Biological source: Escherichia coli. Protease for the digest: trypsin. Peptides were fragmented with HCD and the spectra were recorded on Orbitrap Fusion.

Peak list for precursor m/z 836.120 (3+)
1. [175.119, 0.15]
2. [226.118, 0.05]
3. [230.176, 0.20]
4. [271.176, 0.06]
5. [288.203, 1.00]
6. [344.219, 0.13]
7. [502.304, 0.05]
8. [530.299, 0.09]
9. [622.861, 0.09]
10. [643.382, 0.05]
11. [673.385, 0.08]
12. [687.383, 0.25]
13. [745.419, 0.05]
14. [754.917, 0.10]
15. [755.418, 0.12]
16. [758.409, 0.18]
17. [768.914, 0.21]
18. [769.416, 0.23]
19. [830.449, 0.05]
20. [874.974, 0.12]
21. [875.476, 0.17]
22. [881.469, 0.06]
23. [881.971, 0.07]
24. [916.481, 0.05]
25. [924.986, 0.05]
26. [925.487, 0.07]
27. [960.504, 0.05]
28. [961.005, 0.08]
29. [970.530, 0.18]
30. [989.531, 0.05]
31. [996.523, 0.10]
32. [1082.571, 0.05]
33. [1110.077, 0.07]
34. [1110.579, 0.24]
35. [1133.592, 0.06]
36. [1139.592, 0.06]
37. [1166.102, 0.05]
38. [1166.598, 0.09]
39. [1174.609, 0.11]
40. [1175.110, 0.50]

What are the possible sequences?
(+229.16)-NWIDK(+229.16)EEYPQSAAIDLR, 99%

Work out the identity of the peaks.
  175.119 y1
  226.118 PQ internal
  271.176 y2-17
  288.203 y2
  344.219 b1
  502.304 a2
  530.299 b2
  622.861 b6(2+)
  643.382 b3
  687.383 b7(2+)
  745.419 y7
  758.409 b4
  768.914 b8(2+)
  769.416 b8(2+) isotope
  830.449 p-17(3+)
  874.974 y13(2+)
  875.476 y13(2+) isotope
  881.469 b10(2+)
  881.971 b10(2+) isotope
  916.481 b11-17(2+)
  924.986 b11(2+)
  925.487 b11(2+) isotope
  960.504 b12(2+)
  961.005 b12(2+) isotope
  970.530 y9
  1110.077 b15(2+)
  1133.592 y10
  1166.598 b16(2+)

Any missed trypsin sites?
1 missed, following K5.

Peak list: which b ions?
b1, b2, b3, b4, b6, b7, b8, b10, b11, b12, b15 and b16.